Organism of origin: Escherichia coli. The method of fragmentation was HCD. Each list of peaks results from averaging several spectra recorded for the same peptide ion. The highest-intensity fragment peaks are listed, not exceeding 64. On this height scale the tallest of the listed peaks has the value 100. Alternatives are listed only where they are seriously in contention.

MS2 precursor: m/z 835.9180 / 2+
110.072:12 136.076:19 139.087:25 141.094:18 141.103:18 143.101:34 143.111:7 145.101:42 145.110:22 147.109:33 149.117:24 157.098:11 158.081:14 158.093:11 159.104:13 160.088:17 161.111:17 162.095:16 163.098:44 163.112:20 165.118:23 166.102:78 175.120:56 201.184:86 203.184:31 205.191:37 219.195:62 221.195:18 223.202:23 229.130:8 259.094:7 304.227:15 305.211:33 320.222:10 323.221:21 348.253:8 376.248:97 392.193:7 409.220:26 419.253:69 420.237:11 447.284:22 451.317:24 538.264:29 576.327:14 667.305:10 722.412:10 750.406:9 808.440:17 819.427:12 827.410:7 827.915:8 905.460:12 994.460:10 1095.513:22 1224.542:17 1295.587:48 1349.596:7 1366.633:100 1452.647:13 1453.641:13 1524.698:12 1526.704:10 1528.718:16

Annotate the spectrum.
[(136.076, "imm. Y"), (158.093, "y1-NH3"), (175.120, "y1"), (229.130, "y2-NH3"), (305.211, "tag ion"), (348.253, "a1"), (376.248, "b1"), (392.193, "y3-NH3"), (409.220, "y3"), (447.284, "b2"), (538.264, "y4"), (576.327, "b3"), (667.305, "y5"), (827.410, "parent-NH3(2+)"), (827.915, "parent-NH3(2+) M+1"), (905.460, "b6"), (994.460, "y8"), (1095.513, "y9"), (1224.542, "y10"), (1295.587, "y11")]

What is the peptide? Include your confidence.
(+304.21)-AAETNNVEEYAR
Certainty: very high

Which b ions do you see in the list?
b1, b2, b3 and b6.

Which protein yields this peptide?
Coenzyme A biosynthesis bifunctional protein CoaBC (coaBC, P0ABQ0), residues 328 to 339.